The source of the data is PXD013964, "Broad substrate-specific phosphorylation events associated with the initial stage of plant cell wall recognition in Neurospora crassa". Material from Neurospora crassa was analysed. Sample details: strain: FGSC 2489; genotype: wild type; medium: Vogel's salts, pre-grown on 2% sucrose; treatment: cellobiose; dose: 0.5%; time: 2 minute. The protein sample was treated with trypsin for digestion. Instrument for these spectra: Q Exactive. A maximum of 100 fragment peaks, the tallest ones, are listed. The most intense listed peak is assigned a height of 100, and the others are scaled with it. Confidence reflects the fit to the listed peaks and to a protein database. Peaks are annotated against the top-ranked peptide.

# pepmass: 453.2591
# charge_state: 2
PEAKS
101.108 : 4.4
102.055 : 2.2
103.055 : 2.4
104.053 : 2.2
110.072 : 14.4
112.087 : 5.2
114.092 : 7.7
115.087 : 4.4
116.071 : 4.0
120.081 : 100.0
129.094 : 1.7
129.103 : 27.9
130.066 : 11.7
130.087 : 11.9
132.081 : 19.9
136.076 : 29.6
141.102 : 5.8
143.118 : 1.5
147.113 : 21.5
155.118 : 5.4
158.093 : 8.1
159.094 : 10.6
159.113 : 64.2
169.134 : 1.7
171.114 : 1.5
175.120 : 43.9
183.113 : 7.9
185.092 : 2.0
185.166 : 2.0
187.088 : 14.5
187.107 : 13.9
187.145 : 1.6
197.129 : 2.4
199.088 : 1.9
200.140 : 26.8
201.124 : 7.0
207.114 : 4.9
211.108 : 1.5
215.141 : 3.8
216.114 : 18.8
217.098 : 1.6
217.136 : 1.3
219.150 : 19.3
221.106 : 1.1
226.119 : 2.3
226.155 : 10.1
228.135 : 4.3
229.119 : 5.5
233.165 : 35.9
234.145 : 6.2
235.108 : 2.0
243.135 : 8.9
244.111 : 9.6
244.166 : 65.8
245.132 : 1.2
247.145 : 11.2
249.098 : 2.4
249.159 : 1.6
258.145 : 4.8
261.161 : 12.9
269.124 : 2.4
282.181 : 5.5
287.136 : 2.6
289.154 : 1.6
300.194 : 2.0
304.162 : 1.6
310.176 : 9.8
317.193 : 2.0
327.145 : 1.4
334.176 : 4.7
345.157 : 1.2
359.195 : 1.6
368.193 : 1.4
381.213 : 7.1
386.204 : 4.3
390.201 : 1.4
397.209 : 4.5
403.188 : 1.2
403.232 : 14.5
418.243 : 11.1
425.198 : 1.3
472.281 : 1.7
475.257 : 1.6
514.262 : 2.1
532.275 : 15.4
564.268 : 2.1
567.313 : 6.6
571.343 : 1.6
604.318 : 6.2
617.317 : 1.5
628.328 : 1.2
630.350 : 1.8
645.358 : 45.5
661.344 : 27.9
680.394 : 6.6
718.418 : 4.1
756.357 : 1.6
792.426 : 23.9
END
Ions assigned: 175.12 y1 +R, 304.16 y2 +E, 403.23 y3 +V, 532.28 y4 +E, 645.36 y5 +L, 792.43 y6 +F, 261.16 b2 +IF, 158.09 y1-NH3, 287.14 y2-NH3, 386.20 y3-NH3, 514.26 y4-H2O, 628.33 y5-NH3, 233.17 a2, 390.20 int. FLE, 102.06 imm. E, 112.09 imm. R-NH3, 120.08 imm. F
Hits:
  IFLEVER (prob. 0.99)
Modifications: none | Calculated monoisotopic mass: 904.5018 Da | Precursor mass error: +2.0 ppm | Matched intensity: 33% | Cleavages seen: 6 of 6 | Protein: 26S proteasome non-ATPase regulatory subunit 12 (rpn-5, Q7SH78) | Protein positions: 127-133 | Species: Neurospora crassa